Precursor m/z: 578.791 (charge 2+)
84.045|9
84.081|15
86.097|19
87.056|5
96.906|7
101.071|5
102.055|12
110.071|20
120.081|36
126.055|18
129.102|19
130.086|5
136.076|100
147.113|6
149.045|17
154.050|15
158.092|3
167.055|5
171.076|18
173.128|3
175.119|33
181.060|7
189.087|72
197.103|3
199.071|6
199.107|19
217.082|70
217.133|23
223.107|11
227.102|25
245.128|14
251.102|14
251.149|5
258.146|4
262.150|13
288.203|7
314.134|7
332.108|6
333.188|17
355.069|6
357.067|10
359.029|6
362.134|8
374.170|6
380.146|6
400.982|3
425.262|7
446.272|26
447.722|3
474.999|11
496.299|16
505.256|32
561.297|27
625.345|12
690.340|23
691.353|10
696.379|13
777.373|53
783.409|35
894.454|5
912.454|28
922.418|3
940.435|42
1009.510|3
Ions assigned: imm F (120.081) | y7 (783.409) | y1 (175.119) | y9^2 (505.256) | y8 (912.454) | a2 (217.133) | imm H (110.071) | imm L/I (86.097) | y4 (496.299) | b2 (245.128) | y6 (696.379) | y5 (625.345) | imm E (102.055) | imm E-H2O (84.045) | y2 (288.203) | y3 (425.262) | internal PES (314.134) | b3 (374.170) | y8-H2O^2 (447.722) | y1-NH3 (158.092) | y9 (1009.510)
Suggested sequence: FPESAEAHIR (firm, 99%)
Modifications: none | Calculated monoisotopic mass: 1155.5673 Da | Explained intensity: 31% | Cleavages seen: 9 of 9 | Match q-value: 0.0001 | Neutral mass: 1155.567 Da | Order not shown by the fragments: none
Probably co-isolated: SEYSEDIASR (2+, m/z 578.76): b2 (217.082) | y2 (262.150) | y3 (333.188) | b3 (380.146) | y4 (446.272) | y5 (561.297) | y6 (690.340) | y7 (777.373) | y8 (940.435)

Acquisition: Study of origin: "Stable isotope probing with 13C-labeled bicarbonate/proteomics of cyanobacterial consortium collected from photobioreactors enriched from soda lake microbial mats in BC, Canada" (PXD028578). Stable isotope probing with 13C-bicarbonate combined with metaproteomics was used to follow carbon transfer from the cyanobacterium Candidatus Phormidium alkaliphilum to heterotrophic members of an alkaliphilic soda-lake consortium. Cultures from a stirred photobioreactor received 2% 13C bicarbonate under a 16:8 h light:dark cycle. Samples were taken initially and at the end of each day and night over two days. Sample conditions: organism: cyanobacterial consortium (Candidatus Phormidium alkaliphilum with heterotrophic bacteria); material: cell pellet; treatment: 13C-bicarbonate (2% 13C); setting: stirred photobioreactor, 16:8 h light:dark. enzyme=trypsin. MS instrument: Q Exactive | fragmentation: HCD.